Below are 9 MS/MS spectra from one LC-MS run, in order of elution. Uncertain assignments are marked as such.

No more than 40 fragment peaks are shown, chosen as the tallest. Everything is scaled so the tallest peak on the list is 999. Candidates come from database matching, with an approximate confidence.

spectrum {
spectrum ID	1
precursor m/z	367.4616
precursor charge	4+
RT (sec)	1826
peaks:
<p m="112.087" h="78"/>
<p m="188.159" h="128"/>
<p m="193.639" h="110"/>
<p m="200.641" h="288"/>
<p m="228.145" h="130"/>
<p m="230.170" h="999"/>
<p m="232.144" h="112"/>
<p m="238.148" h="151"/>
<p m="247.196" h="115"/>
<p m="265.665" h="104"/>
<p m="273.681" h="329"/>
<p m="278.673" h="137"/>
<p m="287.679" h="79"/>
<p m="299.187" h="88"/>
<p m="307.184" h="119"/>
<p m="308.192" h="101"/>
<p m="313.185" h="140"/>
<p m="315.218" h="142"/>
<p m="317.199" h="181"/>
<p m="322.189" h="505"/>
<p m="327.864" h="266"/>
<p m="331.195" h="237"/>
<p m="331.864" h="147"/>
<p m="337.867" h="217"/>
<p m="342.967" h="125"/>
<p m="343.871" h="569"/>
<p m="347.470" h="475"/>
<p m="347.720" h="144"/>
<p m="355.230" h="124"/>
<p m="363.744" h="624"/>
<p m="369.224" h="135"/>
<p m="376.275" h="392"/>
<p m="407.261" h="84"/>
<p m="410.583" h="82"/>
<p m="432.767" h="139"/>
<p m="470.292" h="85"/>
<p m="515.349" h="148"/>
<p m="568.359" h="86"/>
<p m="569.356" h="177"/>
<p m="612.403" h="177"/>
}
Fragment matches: 376.275 y1 +K[TMT6plex] | 315.218 y3 2+ +PR | 363.744 y4 2+ +P | 407.261 y5 2+ +S | 193.639 b1 2+ +[TMT6plex]-R | 515.349 y2-NH3 | 612.403 y3-NH3 | 355.230 y4-NH3 2+ | 470.292 b2-NH3 | 278.673 b3-H3PO4 2+ | 322.189 b4-H3PO4 2+ | 342.967 precursor-H3PO4 4+ | 112.087 immonium R-NH3 | 230.170 tag ion
Top candidate: [TMT6plex]-RTS[Phospho]SPPRK[TMT6plex] - low; or [TMT6plex]-RTSS[Phospho]PPRK[TMT6plex] - low
The peaks do not settle the modification site.
Taxon: Homo sapiens

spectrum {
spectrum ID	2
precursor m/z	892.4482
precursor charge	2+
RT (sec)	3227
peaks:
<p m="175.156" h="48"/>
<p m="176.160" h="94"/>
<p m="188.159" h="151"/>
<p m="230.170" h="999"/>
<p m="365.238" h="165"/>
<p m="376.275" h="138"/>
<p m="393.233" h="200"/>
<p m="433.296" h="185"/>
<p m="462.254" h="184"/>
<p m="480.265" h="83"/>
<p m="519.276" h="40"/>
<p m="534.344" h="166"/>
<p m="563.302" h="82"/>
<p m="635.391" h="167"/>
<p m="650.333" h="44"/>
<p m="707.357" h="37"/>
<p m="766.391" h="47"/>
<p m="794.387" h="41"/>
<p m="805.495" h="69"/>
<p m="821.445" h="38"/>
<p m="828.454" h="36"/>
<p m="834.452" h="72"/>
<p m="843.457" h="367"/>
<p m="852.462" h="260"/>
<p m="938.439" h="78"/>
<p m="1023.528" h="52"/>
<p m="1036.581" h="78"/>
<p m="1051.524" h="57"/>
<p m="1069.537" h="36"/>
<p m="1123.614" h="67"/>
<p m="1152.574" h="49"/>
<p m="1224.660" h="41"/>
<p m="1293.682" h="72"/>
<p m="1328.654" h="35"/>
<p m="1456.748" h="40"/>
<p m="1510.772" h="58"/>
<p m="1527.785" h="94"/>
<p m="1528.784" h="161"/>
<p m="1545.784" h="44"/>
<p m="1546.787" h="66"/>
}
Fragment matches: 376.275 y1 +K[TMT6plex] | 433.296 y2 +G | 534.344 y3 +T | 635.391 y4 +T | 805.495 y6 +GL | 1036.581 y9 +GSS | 1123.614 y10 +S | 1224.660 y11 +T | 393.233 b1 +[TMT6plex]-Y | 1293.682 y12-H3PO4 | 462.254 b2-H3PO4 | 563.302 b3-H3PO4 | 650.333 b4-H3PO4 | 707.357 b5-H3PO4 | 794.387 b6-H3PO4 | 938.439 b8-H3PO4 | 1051.524 b9-H3PO4 | 1152.574 b10-H3PO4 | 365.238 a1 | 843.457 precursor-H3PO4 2+ | 230.170 tag ion
Top candidate: [TMT6plex]-YS[Phospho]TSGSSGLTTGK[TMT6plex] - medium; or [TMT6plex]-YST[Phospho]SGSSGLTTGK[TMT6plex] - very low
The peaks do not settle the modification site.
Taxon: Homo sapiens

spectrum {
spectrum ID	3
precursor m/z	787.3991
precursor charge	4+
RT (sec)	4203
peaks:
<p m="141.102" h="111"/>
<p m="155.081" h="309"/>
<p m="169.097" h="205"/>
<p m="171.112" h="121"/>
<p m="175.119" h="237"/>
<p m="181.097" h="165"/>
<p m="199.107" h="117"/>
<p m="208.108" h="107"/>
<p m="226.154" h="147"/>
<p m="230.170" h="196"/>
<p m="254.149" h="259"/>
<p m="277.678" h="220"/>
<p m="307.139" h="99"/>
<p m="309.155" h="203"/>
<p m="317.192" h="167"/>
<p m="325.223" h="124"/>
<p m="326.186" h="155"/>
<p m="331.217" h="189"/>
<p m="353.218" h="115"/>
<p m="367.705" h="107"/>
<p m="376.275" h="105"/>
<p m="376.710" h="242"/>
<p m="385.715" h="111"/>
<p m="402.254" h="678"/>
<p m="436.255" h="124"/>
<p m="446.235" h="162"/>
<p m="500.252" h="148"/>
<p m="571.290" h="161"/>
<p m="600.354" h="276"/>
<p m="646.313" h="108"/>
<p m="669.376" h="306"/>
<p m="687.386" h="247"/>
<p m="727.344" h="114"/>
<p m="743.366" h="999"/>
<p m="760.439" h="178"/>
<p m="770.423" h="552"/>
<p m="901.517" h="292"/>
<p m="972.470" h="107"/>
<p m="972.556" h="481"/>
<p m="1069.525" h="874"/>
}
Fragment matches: 175.119 y1 +R | 317.192 y3 +AA | 446.235 y4 +E | 646.313 y6 +AE | 743.366 y7 +P | 972.470 y9 +TQ | 1069.525 y10 +P | 331.217 b1 +[TMT6plex]-T | 402.254 b2 +A | 600.354 b4 +PT | 687.386 b5 +S | 901.517 b7 +TI | 972.556 b8 +A | 669.376 b5-H2O | 770.423 b6-H2O | 141.102 internal-AP-CO | 155.081 internal-PG | 169.097 internal-AP | 171.112 internal-PT-CO | 181.097 internal-PT-H2O | 199.107 internal-PT | 254.149 internal-PGV | 353.218 internal-PGVV | 500.252 internal-PGVVM[Oxidation] | 571.290 internal-PGVVM[Oxidation]A | 230.170 tag ion
Top candidate: [TMT6plex]-TAPTSTIAPGVVM[Oxidation]ASS[Phospho]PALPTQPAEEAAR - medium; or [TMT6plex]-TAPTSTIAPGVVM[Oxidation]AS[Phospho]SPALPTQPAEEAAR - very low
The peaks do not settle the modification site.
Taxon: Homo sapiens

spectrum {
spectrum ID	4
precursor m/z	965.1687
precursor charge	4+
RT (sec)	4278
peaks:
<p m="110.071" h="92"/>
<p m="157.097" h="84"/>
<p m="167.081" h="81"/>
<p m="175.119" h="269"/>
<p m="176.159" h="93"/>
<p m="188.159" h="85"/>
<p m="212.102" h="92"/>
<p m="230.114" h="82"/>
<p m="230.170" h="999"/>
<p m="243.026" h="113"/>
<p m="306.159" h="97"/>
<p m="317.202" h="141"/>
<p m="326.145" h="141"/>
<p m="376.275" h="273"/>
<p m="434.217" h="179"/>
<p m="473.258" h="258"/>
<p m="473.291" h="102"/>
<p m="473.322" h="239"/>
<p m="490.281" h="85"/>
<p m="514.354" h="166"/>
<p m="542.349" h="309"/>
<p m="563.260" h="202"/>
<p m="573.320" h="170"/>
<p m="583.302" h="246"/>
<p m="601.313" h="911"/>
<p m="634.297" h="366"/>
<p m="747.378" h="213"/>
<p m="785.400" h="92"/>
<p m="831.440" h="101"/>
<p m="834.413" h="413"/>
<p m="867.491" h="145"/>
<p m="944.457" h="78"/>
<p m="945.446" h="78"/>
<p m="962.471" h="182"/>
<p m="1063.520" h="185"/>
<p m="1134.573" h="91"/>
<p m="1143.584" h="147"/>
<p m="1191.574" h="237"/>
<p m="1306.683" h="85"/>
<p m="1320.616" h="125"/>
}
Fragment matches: 175.119 y1 +R | 306.159 y2 +M | 434.217 y3 +Q | 563.260 y4 +E | 634.297 y5 +A | 747.378 y6 +L | 834.413 y7 +S | 962.471 y8 +Q | 1063.520 y9 +T | 1191.574 y11 +GA | 1320.616 y12 +E | 1143.584 y20 2+ | 317.202 b1 +[TMT6plex]-S | 944.457 y8-H2O | 945.446 y8-NH3 | 473.258 b3-H3PO4 | 601.313 b4-H3PO4 | 785.400 b6-H3PO4 | 212.102 internal-PGG | 230.114 internal-TQ | 326.145 internal-PGGN | 542.349 internal-PSK[TMT6plex] | 230.170 tag ion
Top candidate: [TMT6plex]-SSS[Phospho]QPSS[Phospho]C[Carbamidomethyl]C[Carbamidomethyl]SDPSK[TMT6plex]PGGNVEGATQSLAEQMR - very low; or [TMT6plex]-SSS[Phospho]QPSSC[Carbamidomethyl]C[Carbamidomethyl]S[Phospho]DPSK[TMT6plex]PGGNVEGATQSLAEQMR - very low; or [TMT6plex]-SS[Phospho]SQPSS[Phospho]C[Carbamidomethyl]C[Carbamidomethyl]SDPSK[TMT6plex]PGGNVEGATQSLAEQMR - very low; or [TMT6plex]-SS[Phospho]SQPSSC[Carbamidomethyl]C[Carbamidomethyl]S[Phospho]DPSK[TMT6plex]PGGNVEGATQSLAEQMR - very low
The peaks do not settle the modification site.

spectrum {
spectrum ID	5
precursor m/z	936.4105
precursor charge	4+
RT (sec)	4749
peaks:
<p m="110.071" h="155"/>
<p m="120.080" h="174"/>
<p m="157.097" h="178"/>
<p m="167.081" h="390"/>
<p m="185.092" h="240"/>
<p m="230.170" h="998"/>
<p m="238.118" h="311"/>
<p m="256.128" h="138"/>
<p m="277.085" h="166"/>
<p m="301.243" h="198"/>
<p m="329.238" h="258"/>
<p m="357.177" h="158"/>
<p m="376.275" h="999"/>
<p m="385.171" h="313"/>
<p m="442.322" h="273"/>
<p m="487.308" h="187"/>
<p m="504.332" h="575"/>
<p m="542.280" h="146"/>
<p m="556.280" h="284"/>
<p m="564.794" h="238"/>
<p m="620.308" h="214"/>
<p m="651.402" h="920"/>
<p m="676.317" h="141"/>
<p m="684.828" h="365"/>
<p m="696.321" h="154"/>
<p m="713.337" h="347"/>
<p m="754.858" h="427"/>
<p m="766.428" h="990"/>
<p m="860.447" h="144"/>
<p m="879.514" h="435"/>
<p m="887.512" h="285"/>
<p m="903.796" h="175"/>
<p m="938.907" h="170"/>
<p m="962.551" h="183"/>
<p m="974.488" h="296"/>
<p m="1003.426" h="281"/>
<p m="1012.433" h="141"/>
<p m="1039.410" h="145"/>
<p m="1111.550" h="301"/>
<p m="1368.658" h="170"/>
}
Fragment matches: 376.275 y1 +K[TMT6plex] | 504.332 y2 +Q | 651.402 y3 +F | 766.428 y4 +D | 879.514 y5 +I | 329.238 b1 +[TMT6plex]-V | 442.322 b2 +L | 860.447 b6 | 974.488 b7 +N | 1111.550 b8 +H | 556.280 b8 2+ | 620.308 b9 2+ +Q | 1368.658 b10 +E | 684.828 b10 2+ | 713.337 b11 2+ +G | 487.308 y2-NH3 | 962.551 y6-CH4SO | 676.317 b10-NH3 2+ | 754.858 b12-H3PO4 2+ | 301.243 a1 | 277.085 internal-EM[Oxidation] | 110.071 immonium H | 120.080 immonium F | 230.170 tag ion
Top candidate: [TMT6plex]-VLSGNC[Carbamidomethyl]NHQEGT[Phospho]SSDDELPS[Phospho]AEM[Oxidation]IDFQK[TMT6plex] - very low; or [TMT6plex]-VLSGNC[Carbamidomethyl]NHQEGT[Phospho]SS[Phospho]DDELPSAEM[Oxidation]IDFQK[TMT6plex] - very low; or [TMT6plex]-VLSGNC[Carbamidomethyl]NHQEGT[Phospho]S[Phospho]SDDELPSAEM[Oxidation]IDFQK[TMT6plex] - very low; or [TMT6plex]-VLSGNC[Carbamidomethyl]NHQEGTSS[Phospho]DDELPS[Phospho]AEM[Oxidation]IDFQK[TMT6plex] - very low
The peaks do not settle the modification site.

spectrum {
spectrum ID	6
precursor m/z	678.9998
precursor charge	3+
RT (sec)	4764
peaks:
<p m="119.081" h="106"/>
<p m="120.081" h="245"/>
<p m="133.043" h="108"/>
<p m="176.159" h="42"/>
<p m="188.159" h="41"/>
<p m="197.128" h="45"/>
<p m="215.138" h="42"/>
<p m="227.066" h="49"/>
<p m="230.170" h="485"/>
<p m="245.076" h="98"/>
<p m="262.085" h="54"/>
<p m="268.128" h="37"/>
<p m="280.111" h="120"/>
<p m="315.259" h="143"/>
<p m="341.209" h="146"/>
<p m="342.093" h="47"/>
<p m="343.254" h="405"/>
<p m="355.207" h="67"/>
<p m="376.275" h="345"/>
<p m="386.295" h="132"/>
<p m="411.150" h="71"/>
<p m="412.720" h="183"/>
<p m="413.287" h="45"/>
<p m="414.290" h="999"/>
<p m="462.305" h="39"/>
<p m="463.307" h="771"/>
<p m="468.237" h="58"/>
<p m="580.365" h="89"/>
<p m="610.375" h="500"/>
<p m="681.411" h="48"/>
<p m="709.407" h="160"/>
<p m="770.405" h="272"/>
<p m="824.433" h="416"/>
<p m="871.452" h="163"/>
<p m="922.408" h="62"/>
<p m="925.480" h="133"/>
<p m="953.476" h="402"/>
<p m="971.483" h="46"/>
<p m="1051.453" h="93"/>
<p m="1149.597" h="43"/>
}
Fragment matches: 376.275 y1 +K[TMT6plex] | 463.307 y2 +S | 610.375 y3 +F | 770.405 y4 +C[Carbamidomethyl] | 871.452 y5 +T | 343.254 b1 +[TMT6plex]-L | 414.290 b2 +A | 922.408 b6 | 1051.453 b7 +E | 580.365 b4-H3PO4 | 709.407 b5-H3PO4 | 824.433 b6-H3PO4 | 953.476 b7-H3PO4 | 315.259 a1 | 386.295 a2 | 197.128 internal-LT-H2O | 215.138 internal-LT | 227.066 internal-ED-H2O | 245.076 internal-ED | 262.085 internal-TC[Carbamidomethyl] | 120.081 immonium F | 133.043 immonium C(cam) | 230.170 tag ion
Top candidate: [TMT6plex]-LAPS[Phospho]EDELTC[Carbamidomethyl]FSK[TMT6plex] - high
Calculated mass: 2033.9787 Da
Bond coverage: 9 of 12
Taxon: Homo sapiens
Residues whose order the peaks leave open: P3-D6

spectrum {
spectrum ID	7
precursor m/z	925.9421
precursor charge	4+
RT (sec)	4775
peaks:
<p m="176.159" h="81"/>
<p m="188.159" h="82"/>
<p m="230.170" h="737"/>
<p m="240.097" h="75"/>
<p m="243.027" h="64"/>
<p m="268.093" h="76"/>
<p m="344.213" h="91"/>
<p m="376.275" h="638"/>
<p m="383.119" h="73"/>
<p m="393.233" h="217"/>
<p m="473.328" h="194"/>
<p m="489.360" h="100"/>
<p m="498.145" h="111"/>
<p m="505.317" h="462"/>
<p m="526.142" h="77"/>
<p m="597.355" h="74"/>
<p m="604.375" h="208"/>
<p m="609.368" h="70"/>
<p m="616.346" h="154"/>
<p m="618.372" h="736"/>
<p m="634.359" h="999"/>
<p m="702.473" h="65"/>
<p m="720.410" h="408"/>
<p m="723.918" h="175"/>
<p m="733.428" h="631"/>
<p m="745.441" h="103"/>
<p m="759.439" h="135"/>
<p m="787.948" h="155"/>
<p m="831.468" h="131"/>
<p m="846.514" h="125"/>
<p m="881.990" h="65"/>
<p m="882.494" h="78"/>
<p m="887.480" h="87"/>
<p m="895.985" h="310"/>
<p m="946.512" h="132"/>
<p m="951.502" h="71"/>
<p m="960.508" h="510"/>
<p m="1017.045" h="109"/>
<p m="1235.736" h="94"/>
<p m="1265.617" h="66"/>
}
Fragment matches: 376.275 y1 +K[TMT6plex] | 505.317 y2 +E | 634.359 y3 +E | 733.428 y4 +V | 846.514 y5 +L | 393.233 b1 +[TMT6plex]-Y | 720.410 b4 +LVD | 1235.736 b7 +GTK[TMT6plex] | 618.372 b7 2+ | 723.918 b9 2+ +PN | 759.439 b10 2+ +A | 787.948 b11 2+ +G | 831.468 b12 2+ +S | 895.985 b13 2+ +E | 960.508 b14 2+ +E | 1017.045 b15 2+ +I | 616.346 y3-H2O | 609.368 b7-H2O 2+ | 887.480 b13-NH3 2+ | 951.502 b14-H2O 2+ | 230.170 tag ion
Top candidate: [TMT6plex]-YLVDGTK[TMT6plex]PNAGSEEIS[Phospho]S[Phospho]EDDELVEEK[TMT6plex] - high
Calculated mass: 3699.7302 Da
Bond coverage: 15 of 25
Taxon: Homo sapiens
Residues whose order the peaks leave open: L2-D4, G5-K7, P8-N9, S16-E21

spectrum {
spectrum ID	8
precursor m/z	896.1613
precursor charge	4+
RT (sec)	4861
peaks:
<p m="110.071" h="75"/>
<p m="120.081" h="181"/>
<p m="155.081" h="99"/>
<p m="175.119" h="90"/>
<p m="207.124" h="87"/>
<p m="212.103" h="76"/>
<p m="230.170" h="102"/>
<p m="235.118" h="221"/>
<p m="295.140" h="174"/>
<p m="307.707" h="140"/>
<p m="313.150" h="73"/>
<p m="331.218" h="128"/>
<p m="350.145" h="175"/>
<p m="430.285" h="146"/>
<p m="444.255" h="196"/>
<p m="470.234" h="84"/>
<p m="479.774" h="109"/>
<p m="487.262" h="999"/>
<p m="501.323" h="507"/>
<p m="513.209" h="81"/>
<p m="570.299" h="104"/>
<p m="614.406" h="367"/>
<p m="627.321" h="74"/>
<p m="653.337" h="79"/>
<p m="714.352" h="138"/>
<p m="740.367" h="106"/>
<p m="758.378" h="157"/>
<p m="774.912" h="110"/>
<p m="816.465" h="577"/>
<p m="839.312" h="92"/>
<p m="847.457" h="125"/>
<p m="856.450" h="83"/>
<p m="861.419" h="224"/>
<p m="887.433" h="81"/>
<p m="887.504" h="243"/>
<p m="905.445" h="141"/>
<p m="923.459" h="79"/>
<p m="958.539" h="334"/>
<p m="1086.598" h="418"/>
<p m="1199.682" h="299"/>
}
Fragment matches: 175.119 y1 +R | 487.262 y5 | 331.218 b1 +[TMT6plex]-T | 430.285 b2 +V | 501.323 b3 +A | 614.406 b4 +I | 816.465 b6 +SD | 887.504 b7 +A | 958.539 b8 +A | 1086.598 b9 +Q | 1199.682 b10 +L | 774.912 b13 2+ +PHD | 856.450 b14 2+ +Y | 470.234 y5-NH3 | 570.299 y6-H3PO4 | 758.378 y8-H3PO4 | 905.445 y9-H3PO4 | 155.081 internal-PG | 207.124 internal-PH-CO | 212.103 internal-PGG | 235.118 internal-PH | 313.150 internal-PGGT | 350.145 internal-PHD | 513.209 internal-PHDY | 110.071 immonium H | 120.081 immonium F | 230.170 tag ion
Top candidate: [TMT6plex]-TVAISDAAQLPHDYC[Carbamidomethyl]TT[Phospho]PGGTLFSTT[Phospho]PGGTR - low; or [TMT6plex]-TVAISDAAQLPHDYC[Carbamidomethyl]T[Phospho]TPGGTLFSTT[Phospho]PGGTR - very low; or [TMT6plex]-TVAISDAAQLPHDYC[Carbamidomethyl]TTPGGT[Phospho]LFSTT[Phospho]PGGTR - very low
The peaks do not settle the modification site.
Taxon: Homo sapiens

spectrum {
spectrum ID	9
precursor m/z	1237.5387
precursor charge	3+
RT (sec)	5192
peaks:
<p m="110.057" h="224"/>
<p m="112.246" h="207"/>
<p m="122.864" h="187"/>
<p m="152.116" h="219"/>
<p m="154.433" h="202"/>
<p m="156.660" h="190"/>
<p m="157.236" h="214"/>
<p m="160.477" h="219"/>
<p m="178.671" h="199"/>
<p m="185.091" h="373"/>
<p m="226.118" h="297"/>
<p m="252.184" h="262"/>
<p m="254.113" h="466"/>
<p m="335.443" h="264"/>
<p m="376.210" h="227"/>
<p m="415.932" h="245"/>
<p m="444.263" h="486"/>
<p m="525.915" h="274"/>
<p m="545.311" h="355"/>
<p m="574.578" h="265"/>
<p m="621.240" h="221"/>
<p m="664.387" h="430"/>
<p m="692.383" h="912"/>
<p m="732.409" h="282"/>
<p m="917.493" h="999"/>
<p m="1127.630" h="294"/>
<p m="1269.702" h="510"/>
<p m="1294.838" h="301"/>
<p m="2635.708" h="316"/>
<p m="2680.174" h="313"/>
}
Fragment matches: 444.263 b2 +[TMT6plex]-VD | 545.311 b3 +T | 692.383 b4 +F | 917.493 b6 +PQ | 1127.630 b8 +PL | 1269.702 b10 +AA | 185.091 y2-H3PO4 | 664.387 a4
Top candidate: [TMT6plex]-VDTFPQPLAAPQC[Carbamidomethyl]HTLLAPEM[Oxidation]EDNEMSC[Carbamidomethyl]S[Phospho]P - low

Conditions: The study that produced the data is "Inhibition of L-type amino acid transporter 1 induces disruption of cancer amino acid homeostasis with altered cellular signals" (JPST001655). Sample origin: Homo sapiens. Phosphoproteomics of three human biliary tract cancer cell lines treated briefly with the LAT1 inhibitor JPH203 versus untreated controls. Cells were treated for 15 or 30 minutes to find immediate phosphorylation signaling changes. Tryptic phosphopeptides enriched by Fe(III)-IMAC, TMT 10-plex labeled, mixed, high pH C18 fractionated; nano LC-MS/MS on Q Exactive, MS2-based TMT quantitation. The digesting enzyme was trypsin. Acquisition was done on Q Exactive.